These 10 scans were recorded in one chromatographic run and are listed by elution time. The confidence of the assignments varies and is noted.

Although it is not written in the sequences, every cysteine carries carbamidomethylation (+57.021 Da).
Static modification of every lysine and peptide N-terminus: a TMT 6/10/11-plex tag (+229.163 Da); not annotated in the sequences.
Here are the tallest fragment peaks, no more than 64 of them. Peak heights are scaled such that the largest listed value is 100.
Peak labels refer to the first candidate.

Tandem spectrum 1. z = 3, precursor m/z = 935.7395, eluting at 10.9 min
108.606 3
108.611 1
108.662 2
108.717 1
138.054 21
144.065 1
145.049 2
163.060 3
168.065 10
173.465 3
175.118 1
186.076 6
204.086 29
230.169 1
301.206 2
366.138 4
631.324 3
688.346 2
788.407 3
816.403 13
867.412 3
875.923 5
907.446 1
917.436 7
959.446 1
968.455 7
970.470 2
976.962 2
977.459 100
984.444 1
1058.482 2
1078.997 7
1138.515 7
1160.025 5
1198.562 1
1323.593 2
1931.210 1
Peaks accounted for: y1 175.118; b1 301.206; b4 631.324; b5 688.346; b6 816.403; b8 970.470; b10 1198.562; y8-H2O 917.436; a6 788.407; HexNAc fragment 138.054; HexNAc fragment 144.065; HexNAc-2H2O 168.065; HexNAc-H2O 186.076; HexNAc 204.086; HexHexNAc 366.138; Y0²⁺ 875.923; Y1²⁺ 977.459; Y2²⁺ 1078.997; Y3²⁺ 1160.025; whole tag 230.169
Top candidate: ANSEGQPGPMTYN[Glycan:HexNAc2Hex4]R (prob. 90%)
Measured neutral mass: 2804.197 Da

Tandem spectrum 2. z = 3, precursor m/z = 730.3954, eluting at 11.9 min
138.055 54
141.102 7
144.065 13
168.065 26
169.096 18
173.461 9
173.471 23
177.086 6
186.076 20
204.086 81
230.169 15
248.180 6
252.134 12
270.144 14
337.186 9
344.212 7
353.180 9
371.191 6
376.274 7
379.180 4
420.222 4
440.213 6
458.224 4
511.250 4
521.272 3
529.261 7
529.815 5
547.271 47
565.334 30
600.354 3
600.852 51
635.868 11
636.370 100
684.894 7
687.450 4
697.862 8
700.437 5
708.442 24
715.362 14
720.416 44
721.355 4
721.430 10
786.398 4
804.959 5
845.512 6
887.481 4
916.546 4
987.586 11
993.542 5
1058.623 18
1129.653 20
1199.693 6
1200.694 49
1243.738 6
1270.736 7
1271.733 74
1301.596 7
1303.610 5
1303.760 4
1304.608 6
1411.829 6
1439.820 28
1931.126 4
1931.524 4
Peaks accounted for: y2 177.086; y4 379.180; y6 547.271; y8 715.362; y9 786.398; b3 845.512; b4 916.546; b5 987.586; b6 1058.623; b6²⁺ 529.815; b7 1129.653; b7²⁺ 565.334; b8 1200.694; b8²⁺ 600.852; b9 1271.733; b9²⁺ 636.370; b10²⁺ 684.894; b11 1439.820; b11²⁺ 720.416; y6-H2O 529.261; a9 1243.738; a11 1411.829; HexNAc fragment 138.055; HexNAc fragment 144.065; HexNAc-2H2O 168.065; HexNAc-H2O 186.076; HexNAc 204.086; Y0²⁺ 993.542; AP-CO internal 141.102; AP internal 169.096; PAT-H2O internal 252.134; PAT internal 270.144; APAP internal 337.186; PATT internal 371.191; PATTS internal 458.224; whole tag 230.169
Top candidate: KEEAAAAAAPAPATTSA plus O-linked sugar of composition HexNAc1 (+203.079 Da), site not determined (prob. 90%)
Measured neutral mass: 2188.164 Da

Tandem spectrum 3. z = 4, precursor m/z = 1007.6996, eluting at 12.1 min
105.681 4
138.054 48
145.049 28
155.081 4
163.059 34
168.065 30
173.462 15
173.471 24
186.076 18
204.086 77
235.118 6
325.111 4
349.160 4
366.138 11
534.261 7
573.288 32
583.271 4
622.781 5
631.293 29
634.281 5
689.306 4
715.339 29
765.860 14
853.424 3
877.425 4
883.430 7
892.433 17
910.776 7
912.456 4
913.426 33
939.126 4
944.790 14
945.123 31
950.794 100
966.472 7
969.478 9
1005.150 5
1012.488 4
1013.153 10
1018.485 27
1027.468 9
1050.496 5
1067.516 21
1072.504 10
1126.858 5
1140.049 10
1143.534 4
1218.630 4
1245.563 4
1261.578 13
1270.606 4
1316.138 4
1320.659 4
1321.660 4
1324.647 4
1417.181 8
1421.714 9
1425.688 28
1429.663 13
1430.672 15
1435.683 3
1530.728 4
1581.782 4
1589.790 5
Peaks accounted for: y4 573.288; y7 913.426; y8 1027.468; y10 1261.578; y10²⁺ 631.293; y12 1429.663; y12²⁺ 715.339; y13 1530.728; y13²⁺ 765.860; y16²⁺ 892.433; y19²⁺ 1050.496; b10 1218.630; y10-NH3²⁺ 622.781; y16-H2O²⁺ 883.430; HexNAc fragment 138.054; HexNAc-2H2O 168.065; HexNAc-H2O 186.076; HexNAc 204.086; HexHexNAc 366.138; Y1³⁺ 950.794; Y2³⁺ 1018.485; Y3³⁺ 1072.504; Y1²⁺ 1425.688; PG internal 155.081; PH internal 235.118; PHN internal 349.160; y12 isotope 1430.672
Top candidate: GN[Glycan:HexNAc2Hex6]FTNTPGVTPAPHNPQDHFNR picked at isotope +2 (prob. 90%)
Measured neutral mass: 4026.769 Da (M+2 peak)

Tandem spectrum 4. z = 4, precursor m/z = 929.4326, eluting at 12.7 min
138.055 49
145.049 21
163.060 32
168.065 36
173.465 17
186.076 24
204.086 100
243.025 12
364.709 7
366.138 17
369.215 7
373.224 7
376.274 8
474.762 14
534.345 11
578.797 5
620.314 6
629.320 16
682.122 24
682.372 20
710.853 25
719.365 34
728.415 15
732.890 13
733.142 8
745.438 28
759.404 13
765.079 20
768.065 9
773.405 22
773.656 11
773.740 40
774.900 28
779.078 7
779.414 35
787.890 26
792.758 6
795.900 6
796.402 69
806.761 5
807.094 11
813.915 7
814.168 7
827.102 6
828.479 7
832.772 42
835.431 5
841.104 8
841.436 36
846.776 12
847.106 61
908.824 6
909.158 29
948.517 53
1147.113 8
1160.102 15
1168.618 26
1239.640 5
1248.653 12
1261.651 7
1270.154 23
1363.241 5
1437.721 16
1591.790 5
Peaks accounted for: y1 376.274; y3 534.345; y5 745.438; y5²⁺ 373.224; b10²⁺ 774.900; y5-NH3 728.415; y5-NH3²⁺ 364.709; HexNAc fragment 138.055; HexNAc-2H2O 168.065; HexNAc-H2O 186.076; HexNAc 204.086; HexHexNAc 366.138; Y0³⁺ 765.079; Y1³⁺ 832.772; Y0²⁺ 1147.113; Y1²⁺ 1248.653
Top candidate: YDSSASSTYKPNGTK with an N-glycan of about 1419 Da, composition not settled, taking the precursor as the M+2 isotope peak (prob. 90%)
Measured neutral mass: 3713.701 Da

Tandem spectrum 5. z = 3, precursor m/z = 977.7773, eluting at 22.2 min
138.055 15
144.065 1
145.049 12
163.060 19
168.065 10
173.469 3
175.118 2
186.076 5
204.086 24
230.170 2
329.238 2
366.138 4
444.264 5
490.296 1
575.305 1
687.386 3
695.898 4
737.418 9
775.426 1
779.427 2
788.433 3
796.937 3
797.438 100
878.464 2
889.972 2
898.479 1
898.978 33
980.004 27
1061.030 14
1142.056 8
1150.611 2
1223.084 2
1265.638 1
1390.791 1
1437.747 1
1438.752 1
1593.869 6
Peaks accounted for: y1 175.118; y4 490.296; b1 329.238; b2 444.264; b3 575.305; HexNAc fragment 138.055; HexNAc fragment 144.065; HexNAc-2H2O 168.065; HexNAc-H2O 186.076; HexNAc 204.086; HexHexNAc 366.138; Y0²⁺ 695.898; Y1²⁺ 797.438; Y2²⁺ 898.978; Y3²⁺ 980.004; Y4²⁺ 1061.030; Y5²⁺ 1142.056; Y0 1390.791; Y1 1593.869; whole tag 230.170
Top candidate: VDMIN[Glycan:HexNAc2Hex7]VTTIR (prob. 90%)
Measured neutral mass: 2930.310 Da

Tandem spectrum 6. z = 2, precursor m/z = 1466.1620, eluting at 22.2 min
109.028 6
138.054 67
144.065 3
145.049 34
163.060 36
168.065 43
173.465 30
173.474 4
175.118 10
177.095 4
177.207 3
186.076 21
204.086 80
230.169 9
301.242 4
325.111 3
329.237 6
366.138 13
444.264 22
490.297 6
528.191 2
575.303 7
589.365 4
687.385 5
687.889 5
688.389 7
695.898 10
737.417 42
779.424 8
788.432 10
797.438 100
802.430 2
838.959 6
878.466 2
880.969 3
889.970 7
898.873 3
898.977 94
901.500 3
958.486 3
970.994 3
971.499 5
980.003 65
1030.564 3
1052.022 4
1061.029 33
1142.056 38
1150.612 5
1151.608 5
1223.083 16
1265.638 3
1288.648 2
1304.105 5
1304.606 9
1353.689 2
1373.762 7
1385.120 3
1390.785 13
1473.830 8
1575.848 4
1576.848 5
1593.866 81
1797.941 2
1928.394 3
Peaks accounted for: y1 175.118; y4 490.297; y5 589.365; b1 329.237; b2 444.264; b3 575.303; b4 688.389; b5 802.430; b6 901.500; a1 301.242; HexNAc fragment 138.054; HexNAc fragment 144.065; HexNAc-2H2O 168.065; HexNAc-H2O 186.076; HexNAc 204.086; HexHexNAc 366.138; Hex2HexNAc 528.191; Y0²⁺ 695.898; Y1²⁺ 797.438; Y2²⁺ 898.977; Y3²⁺ 980.003; Y4²⁺ 1061.029; Y5²⁺ 1142.056; Y0 1390.785; Y1 1593.866; whole tag 230.169
Top candidate: VDMIN[Glycan:HexNAc2Hex7]VTTIR (prob. 90%)
Measured neutral mass: 2930.309 Da

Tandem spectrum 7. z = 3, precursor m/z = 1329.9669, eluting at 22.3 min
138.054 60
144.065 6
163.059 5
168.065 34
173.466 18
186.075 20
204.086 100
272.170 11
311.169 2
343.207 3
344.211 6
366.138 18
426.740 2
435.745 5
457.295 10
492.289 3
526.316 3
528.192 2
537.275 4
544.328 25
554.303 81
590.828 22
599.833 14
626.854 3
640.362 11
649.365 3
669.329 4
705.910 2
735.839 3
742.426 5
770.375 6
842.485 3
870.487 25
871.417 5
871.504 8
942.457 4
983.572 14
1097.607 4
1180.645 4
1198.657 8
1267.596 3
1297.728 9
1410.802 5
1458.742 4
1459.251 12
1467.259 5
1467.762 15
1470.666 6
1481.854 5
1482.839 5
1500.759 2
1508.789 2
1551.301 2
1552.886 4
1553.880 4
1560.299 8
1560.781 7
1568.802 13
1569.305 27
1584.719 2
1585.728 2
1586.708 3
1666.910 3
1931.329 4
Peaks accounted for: y2 272.170; y3 343.207; y5 554.303; y6 669.329; y7 770.375; y8 871.417; y9 942.457; y12 1267.596; b1 344.211; b2 457.295; b3 544.328; b5 742.426; b6 870.487; b7 983.572; b8 1097.607; b9 1198.657; b10 1297.728; b11 1410.802; b12 1481.854; b13 1552.886; b14 1666.910; y5-NH3 537.275; b3-H2O 526.316; b9-H2O 1180.645; a6 842.485; HexNAc fragment 138.054; HexNAc fragment 144.065; HexNAc-2H2O 168.065; HexNAc-H2O 186.075; HexNAc 204.086; HexHexNAc 366.138; Hex2HexNAc 528.192; Y0²⁺ 1467.259; Y1²⁺ 1568.802; Y0²⁺ isotope 1467.762; b13 isotope 1553.880; Y1²⁺ isotope 1569.305
Top candidate: NLSPTQINTVLAANPNNATTDPNAPR and an N-glycan of composition HexNAc2Hex4 (+1054.370 Da), position not fixed by the fragments (prob. 90%)
Measured neutral mass: 3986.879 Da

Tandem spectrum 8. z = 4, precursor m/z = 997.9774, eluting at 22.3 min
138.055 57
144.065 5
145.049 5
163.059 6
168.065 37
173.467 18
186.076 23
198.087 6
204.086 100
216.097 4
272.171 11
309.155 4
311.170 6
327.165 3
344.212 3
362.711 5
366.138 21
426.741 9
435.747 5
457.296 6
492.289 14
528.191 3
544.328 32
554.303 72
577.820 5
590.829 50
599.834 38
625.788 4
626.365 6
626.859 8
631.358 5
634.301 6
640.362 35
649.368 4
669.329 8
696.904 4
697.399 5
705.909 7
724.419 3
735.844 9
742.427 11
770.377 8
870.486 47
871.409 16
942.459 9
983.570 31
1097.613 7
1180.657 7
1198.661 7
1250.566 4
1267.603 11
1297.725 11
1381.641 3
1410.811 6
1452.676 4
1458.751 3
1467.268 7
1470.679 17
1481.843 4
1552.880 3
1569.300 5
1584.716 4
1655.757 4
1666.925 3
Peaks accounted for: no assignments
Top candidate: unassigned
Measured neutral mass: 3987.880 Da

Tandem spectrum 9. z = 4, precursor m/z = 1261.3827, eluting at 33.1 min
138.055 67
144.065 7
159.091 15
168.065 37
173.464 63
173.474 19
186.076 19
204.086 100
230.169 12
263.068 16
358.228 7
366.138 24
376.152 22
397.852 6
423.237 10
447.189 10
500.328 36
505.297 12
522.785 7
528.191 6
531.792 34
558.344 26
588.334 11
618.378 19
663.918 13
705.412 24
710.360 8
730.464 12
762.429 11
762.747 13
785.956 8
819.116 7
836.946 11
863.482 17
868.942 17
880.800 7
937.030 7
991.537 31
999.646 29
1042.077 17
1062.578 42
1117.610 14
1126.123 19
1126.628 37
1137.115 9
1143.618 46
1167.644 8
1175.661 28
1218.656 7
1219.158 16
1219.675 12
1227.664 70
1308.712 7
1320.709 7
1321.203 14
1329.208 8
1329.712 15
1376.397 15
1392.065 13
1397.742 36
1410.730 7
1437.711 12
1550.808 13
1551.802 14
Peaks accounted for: no assignments
Top candidate: unidentified
Measured neutral mass: 5041.502 Da

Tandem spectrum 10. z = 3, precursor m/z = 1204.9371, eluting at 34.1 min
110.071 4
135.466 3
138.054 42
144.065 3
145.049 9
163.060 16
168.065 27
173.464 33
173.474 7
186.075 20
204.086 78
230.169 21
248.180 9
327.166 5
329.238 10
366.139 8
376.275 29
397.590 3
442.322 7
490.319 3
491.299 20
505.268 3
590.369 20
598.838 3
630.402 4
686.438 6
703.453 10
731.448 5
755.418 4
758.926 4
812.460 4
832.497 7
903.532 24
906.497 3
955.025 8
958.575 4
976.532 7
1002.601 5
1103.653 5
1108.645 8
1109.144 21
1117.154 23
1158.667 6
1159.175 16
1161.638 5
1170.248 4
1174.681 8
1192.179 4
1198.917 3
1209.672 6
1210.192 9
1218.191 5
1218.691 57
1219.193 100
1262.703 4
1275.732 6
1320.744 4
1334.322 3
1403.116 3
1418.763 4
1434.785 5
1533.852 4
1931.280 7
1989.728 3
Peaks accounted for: y1 376.275; y2 491.299; y3 590.369; y4 703.453; y5 832.497; y6 903.532; y7 1002.601; y8 1103.653; y9 1174.681; y10 1275.732; b1 329.238; b2 442.322; b4 630.402; b5 731.448; b7 958.575; HexNAc fragment 138.054; HexNAc fragment 144.065; HexNAc-2H2O 168.065; HexNAc-H2O 186.075; HexNAc 204.086; HexHexNAc 366.139; Y0²⁺ 1117.154; Y1²⁺ 1218.691; whole tag 230.169; Y1²⁺ isotope 1219.193
Top candidate: VLSTTN[Glycan:HexNAc2Hex6]LTATVAELVDK picked at isotope +1 (prob. 90%)
Measured neutral mass: 3611.789 Da (M+1 peak)

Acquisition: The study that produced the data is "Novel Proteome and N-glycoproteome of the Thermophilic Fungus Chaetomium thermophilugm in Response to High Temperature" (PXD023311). This one is from Thermochaetoides thermophila. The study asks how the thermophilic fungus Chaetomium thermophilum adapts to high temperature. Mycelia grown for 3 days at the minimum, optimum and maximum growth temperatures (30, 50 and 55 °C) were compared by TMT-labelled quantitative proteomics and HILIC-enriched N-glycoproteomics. Sample conditions: strain: CGMCC 3.17990; material: mycelium; medium: CCM medium; time: 3 days growth; temperature: 30, 50 and 55 °C mixed in one TMT set; fraction: 12. Proteins were digested with trypsin. Setup: Q Exactive Plus, HCD.